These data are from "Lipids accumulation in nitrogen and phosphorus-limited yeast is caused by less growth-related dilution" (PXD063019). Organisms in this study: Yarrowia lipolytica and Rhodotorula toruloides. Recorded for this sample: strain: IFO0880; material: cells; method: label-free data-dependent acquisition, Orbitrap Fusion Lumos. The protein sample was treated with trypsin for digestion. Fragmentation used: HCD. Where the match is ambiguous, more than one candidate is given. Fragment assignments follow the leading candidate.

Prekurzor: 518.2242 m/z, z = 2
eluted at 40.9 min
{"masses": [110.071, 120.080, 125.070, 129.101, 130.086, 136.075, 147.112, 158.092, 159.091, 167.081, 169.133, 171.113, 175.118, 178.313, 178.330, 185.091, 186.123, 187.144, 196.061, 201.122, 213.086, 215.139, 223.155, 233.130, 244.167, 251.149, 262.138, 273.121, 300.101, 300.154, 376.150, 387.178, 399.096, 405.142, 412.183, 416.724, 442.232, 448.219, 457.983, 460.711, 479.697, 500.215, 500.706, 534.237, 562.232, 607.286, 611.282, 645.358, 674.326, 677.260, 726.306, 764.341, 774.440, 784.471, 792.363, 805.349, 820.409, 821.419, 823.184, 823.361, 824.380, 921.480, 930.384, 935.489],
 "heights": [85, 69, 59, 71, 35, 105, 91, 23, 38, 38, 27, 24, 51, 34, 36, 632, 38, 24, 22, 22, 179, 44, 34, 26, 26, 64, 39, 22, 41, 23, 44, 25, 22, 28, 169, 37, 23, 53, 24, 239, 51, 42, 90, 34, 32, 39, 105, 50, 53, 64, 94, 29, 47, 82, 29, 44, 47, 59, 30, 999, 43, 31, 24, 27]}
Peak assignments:
mz,ion
147.112,y1+ +K
262.138,y2+ +D
448.219,y3+ +W
611.282,y4+ +Y
726.306,y5+ +D
823.361,y6+ +P
412.183,y6++
460.711,y7++ +P
213.086,b2+ +DP
129.101,y1-H2O+
130.086,y1-NH3+
805.349,y6-H2O+
185.091,a2+
376.150,internal-PDY
562.232,internal-PDYW
136.075,Y immonium
159.091,W immonium
Proposed peptide: DPPDYWDK 0.99
Elemental formula: C48H62N10O16; Explained intensity: 61%; Observed mass: 1034.434 Da; Stretches of unproven order: none